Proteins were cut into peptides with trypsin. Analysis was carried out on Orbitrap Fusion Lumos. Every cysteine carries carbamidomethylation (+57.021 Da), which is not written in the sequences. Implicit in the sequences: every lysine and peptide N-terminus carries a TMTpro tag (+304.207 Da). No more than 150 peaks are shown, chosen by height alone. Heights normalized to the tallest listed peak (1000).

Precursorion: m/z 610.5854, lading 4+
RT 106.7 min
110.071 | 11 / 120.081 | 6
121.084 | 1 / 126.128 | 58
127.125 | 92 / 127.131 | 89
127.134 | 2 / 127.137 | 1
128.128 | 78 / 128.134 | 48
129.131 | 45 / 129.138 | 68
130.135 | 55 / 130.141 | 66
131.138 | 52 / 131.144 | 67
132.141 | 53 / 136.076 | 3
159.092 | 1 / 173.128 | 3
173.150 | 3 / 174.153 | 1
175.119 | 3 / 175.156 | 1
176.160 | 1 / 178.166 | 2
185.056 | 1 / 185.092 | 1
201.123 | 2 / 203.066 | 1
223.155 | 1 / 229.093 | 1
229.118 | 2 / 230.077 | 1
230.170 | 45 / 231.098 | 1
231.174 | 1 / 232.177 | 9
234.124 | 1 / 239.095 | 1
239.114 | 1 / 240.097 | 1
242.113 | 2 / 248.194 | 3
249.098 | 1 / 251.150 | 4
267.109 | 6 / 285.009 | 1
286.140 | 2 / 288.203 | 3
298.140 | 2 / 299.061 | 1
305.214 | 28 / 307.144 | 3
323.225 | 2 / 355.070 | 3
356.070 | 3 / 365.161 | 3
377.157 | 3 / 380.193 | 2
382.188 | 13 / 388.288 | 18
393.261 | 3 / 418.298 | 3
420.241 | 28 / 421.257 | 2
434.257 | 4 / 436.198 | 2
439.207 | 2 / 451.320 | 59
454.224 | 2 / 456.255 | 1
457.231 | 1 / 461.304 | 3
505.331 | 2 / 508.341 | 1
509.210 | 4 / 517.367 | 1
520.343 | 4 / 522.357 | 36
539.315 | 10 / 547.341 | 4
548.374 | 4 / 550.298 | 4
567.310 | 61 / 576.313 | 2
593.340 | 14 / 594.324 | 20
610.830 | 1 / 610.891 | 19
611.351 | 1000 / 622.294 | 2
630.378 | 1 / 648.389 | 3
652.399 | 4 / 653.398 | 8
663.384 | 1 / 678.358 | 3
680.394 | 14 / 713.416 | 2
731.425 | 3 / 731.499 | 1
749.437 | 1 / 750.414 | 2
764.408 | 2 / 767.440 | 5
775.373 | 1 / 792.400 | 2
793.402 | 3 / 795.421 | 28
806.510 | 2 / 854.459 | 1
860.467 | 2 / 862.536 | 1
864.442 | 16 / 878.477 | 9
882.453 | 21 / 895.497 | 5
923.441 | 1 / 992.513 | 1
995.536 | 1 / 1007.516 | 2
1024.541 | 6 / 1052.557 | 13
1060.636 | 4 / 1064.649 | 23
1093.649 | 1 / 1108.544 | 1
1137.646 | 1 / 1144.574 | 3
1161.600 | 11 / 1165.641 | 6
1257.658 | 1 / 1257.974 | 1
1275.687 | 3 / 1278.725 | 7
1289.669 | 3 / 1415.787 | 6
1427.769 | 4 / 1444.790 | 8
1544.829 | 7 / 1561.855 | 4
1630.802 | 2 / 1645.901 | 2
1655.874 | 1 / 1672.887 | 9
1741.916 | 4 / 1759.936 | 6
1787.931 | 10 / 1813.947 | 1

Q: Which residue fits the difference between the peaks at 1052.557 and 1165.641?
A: For a gap of 113.084, the match is leucine or isoleucine (L/I), with residue mass 113.084.

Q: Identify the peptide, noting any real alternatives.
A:
1) DFIDSLGLLHEQNMAK - 0.99

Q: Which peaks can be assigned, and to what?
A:
110.071 → imm(H)
120.081 → imm(F)
121.084 → imm(F) M+1
126.128 → tag reporter
127.125 → tag reporter
127.131 → tag reporter
127.134 → tag reporter
127.137 → tag reporter
128.128 → tag reporter
128.134 → tag reporter
129.131 → tag reporter
129.138 → tag reporter
130.135 → tag reporter
130.141 → tag reporter
131.138 → tag reporter
131.144 → tag reporter
132.141 → tag reporter
173.128 → int. SL-CO
185.056 → int. DS-H2O
201.123 → int. SL
203.066 → int. DS
223.155 → int. LH-CO
229.118 → int. ID
239.114 → int. HE-CO
249.098 → int. HE-H2O
251.150 → int. LH
267.109 → int. HE
305.214 → intact tag
380.193 → int. LHE
420.241 → b1
421.257 → int. GLLH
451.320 → y1
505.331 → y2-NH3
509.210 → int. HEQN
522.357 → y2
539.315 → a2
567.310 → b2
652.399 → a3
653.398 → y3
680.394 → b3
750.414 → y4-NH3
767.440 → y4
795.421 → b4
854.459 → a5
864.442 → b5-H2O
878.477 → y5-NH3
882.453 → b5
895.497 → y5
995.536 → b6
1007.516 → y6-NH3
1024.541 → y6
1052.557 → b7
1137.646 → a8
1144.574 → y7-NH3
1161.600 → y7
1165.641 → b8
1257.658 → y8-NH3
1278.725 → b9
1415.787 → b10
1427.769 → y10-NH3
1444.790 → y10
1544.829 → b11
1655.874 → b12-NH3
1672.887 → b12
1741.916 → y13-H2O
1759.936 → y13

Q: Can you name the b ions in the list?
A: b1, b2, b3, b4, b5, b6, b7, b8, b9, b10, b11 and b12.